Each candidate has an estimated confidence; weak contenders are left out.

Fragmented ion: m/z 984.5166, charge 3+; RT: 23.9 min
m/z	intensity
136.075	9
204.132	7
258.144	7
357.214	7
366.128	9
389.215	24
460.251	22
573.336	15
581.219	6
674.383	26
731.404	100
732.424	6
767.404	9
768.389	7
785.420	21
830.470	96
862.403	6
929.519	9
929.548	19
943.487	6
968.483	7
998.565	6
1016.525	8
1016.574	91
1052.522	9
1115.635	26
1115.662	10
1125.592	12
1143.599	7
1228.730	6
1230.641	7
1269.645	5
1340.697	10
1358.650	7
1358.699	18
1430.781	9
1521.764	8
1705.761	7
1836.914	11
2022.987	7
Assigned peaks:
mz,ion
204.13,y2
389.22,y4
460.25,y5
573.34,y6
674.38,y7
731.40,y8
830.47,y9
929.55,y10
1016.57,y11
1115.64,y12
1228.73,y13
1430.78,y15
258.14,b3
357.21,b4
785.42,b9
943.49,b11
1143.60,b13
1230.64,b14
1358.70,b16
1521.76,b17
1836.91,b20
2022.99,b22
998.57,y11-H2O
767.40,b9-H2O
768.39,b9-NH3
1125.59,b13-H2O
1269.65,b15-H2O
1340.70,b16-H2O
366.13,YSD internal
136.08,imm Y
Top hit: TVGVTNGGVGTSLSGAYSDLVSVVGTLAGQGK, 99%
Calculated monoisotopic mass: 2950.5247 Da | Share of listed intensity explained: 89% | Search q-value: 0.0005 | Organism: Pseudomonas syringae | Neutral mass: 2950.528 Da | Stretches of unproven order: T1-G3, T5-V9, G10-T11, S12-L13, G15-A16, S18-D19, G29-Q30, G31-K32

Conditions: The sample was taken from Pseudomonas syringae. Conditions of this sample: material: culture supernatant (secretome); medium: hrp-inducing minimal medium (HIM). enzyme=trypsin. MS/MS acquired on TripleTOF 5600.